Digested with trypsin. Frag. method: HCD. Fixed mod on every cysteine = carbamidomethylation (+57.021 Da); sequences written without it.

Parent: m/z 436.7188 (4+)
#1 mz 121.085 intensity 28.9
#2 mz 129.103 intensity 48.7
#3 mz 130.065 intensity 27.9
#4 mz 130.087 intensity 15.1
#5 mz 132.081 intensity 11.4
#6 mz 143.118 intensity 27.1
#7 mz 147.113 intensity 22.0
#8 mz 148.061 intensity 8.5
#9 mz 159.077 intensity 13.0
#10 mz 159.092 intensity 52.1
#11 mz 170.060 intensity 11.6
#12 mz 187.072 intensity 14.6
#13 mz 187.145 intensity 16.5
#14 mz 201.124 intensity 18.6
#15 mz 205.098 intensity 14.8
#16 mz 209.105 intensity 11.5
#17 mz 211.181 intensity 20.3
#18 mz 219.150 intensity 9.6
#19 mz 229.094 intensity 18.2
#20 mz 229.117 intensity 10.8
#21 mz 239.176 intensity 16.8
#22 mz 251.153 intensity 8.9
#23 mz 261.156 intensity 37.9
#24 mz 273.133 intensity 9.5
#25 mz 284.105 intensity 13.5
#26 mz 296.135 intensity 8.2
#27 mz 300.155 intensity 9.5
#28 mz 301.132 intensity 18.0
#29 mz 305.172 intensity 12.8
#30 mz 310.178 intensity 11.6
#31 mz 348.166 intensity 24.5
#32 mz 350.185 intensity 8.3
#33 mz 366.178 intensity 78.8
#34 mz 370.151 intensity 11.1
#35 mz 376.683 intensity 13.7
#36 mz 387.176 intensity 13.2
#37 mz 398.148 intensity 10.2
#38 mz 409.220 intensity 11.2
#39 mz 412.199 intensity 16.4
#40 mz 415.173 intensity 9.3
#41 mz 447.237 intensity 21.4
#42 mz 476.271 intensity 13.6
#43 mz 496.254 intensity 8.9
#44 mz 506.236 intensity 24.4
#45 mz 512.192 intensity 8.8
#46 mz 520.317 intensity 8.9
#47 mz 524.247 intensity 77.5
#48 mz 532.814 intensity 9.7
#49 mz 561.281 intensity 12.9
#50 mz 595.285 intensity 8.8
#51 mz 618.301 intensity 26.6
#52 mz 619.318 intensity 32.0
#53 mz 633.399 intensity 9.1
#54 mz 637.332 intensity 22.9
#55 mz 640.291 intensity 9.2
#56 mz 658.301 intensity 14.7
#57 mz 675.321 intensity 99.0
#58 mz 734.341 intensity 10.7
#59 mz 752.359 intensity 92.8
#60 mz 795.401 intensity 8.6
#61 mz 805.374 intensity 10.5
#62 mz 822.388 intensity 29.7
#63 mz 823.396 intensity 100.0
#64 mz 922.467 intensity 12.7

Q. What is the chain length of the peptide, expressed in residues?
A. It contains 16 residues.

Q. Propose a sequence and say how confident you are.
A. DLHASLDAVFGGNWNK - very strong

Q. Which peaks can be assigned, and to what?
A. 823.40 b8; 675.32 y6; 752.36 b7; 366.18 b3; 524.25 b5; 159.09 imm. W; 129.10 y1-18; 261.16 y2; 619.32 b6-18; 822.39 y7; 618.30 y5; 348.17 b3-18; 506.24 b5-18; 637.33 b6; 147.11 y1; 447.24 y3; 201.12 a2; 229.09 internal GGN; 301.13 internal NW; 412.20 b8^2; 130.09 y1-17; 205.10 internal FG; 658.30 y6-17; 187.07 internal DA; 376.68 b7^2; 159.08 internal AS; 561.28 y4; 922.47 b9; 209.11 internal HA; 409.22 internal LHAS; 229.12 b2; 300.16 internal LDA; 273.13 internal NW-28; 415.17 internal NWN; 496.25 a5; 251.15 internal LH; 795.40 a8; 296.14 internal HAS

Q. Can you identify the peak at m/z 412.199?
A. m/z 412.199 is labelled b8^2, which refers to the first 8 residues (DLHASLDA), charge 2+.